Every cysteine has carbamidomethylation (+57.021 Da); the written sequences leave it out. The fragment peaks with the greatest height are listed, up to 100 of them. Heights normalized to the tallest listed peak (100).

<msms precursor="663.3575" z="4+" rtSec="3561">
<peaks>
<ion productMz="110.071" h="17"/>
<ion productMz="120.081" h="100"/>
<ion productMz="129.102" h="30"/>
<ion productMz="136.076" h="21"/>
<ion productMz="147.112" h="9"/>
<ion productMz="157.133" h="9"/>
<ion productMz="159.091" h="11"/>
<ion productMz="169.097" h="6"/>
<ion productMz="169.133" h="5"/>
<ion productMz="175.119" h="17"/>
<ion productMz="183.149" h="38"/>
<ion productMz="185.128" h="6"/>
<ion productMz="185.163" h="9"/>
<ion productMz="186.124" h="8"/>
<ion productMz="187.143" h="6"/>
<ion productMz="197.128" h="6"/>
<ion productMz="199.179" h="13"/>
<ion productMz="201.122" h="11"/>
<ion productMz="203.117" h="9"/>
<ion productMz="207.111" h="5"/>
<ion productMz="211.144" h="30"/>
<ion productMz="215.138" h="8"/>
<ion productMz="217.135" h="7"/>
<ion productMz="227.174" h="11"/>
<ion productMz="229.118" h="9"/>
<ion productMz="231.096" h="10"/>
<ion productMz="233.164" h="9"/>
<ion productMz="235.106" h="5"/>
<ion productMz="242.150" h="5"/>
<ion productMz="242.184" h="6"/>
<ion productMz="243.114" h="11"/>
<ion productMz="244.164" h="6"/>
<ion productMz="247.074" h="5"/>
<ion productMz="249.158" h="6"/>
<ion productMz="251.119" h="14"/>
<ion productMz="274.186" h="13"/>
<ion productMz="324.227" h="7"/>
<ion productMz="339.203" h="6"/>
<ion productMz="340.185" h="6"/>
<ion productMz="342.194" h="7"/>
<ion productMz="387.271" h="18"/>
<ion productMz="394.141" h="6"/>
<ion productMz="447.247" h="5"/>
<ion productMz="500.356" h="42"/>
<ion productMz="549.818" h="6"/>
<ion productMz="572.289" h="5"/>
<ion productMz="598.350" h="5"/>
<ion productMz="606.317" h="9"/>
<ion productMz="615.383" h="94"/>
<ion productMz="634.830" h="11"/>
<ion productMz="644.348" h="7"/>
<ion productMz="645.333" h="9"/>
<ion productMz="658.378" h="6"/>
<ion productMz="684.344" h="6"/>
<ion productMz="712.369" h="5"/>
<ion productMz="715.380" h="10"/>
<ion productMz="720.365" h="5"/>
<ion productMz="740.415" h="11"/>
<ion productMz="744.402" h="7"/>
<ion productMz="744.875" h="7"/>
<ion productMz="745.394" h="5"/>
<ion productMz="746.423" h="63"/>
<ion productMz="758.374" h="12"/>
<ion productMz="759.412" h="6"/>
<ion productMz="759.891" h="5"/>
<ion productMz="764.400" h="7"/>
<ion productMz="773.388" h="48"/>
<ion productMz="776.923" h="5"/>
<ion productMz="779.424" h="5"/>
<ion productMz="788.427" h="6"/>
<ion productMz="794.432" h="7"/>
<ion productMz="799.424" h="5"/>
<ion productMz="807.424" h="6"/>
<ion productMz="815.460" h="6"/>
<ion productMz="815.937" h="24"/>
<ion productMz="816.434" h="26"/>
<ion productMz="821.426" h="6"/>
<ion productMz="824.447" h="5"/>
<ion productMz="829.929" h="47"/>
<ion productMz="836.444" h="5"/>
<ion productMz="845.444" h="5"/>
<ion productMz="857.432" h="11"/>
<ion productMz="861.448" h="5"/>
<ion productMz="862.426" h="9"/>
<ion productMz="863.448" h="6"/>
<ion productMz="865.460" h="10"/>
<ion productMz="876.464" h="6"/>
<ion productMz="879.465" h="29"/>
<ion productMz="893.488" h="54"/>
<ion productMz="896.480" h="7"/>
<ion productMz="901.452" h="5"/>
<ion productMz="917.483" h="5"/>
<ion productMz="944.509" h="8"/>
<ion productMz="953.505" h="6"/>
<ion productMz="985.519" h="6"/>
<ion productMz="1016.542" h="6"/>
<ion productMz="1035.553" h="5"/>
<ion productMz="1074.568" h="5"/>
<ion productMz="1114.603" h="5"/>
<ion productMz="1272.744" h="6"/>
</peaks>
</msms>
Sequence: TEGKDIAFIVHGYGGLVFMDLLVR (prob. 0.99)
Mods: none | Molecular formula: C123H192N30O33S | Error: +0.8 ppm | Intensity explained: 56% | Cleavages seen: 16 of 23 | Measured neutral mass: 2649.401 Da | Residues the ladder does not order: T1-E2, K4-F8, I9-V10, Y13-G14
Peak identities:
ion	m/z
y1	175.119
y2	274.186
y3	387.271
y4	500.356
y5	615.383
y6	746.423
y7	893.488
y7(2+)	447.247
y21(3+)	788.427
b2	231.096
b8	862.426
b10	1074.568
b11(2+)	606.317
b12(2+)	634.830
b14(2+)	744.875
b15(2+)	773.388
b16(2+)	829.929
b17(2+)	879.465
y5-17	598.350
y7-17	876.464
b16-17(2+)	821.426
int(IA-28)	157.133
int(IA)	185.128
int(GK)	186.124
int(LL-28)	199.179
int(DI-28)	201.122
int(LL)	227.174
int(DI)	229.118
int(MD)	247.074
int(FMD)	394.141
imm H	110.071
imm F	120.081
imm Y	136.076

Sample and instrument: The sample: run type: standard. The technique used to fragment the peptides was HCD. No biological sample was used; the peptides were synthesised.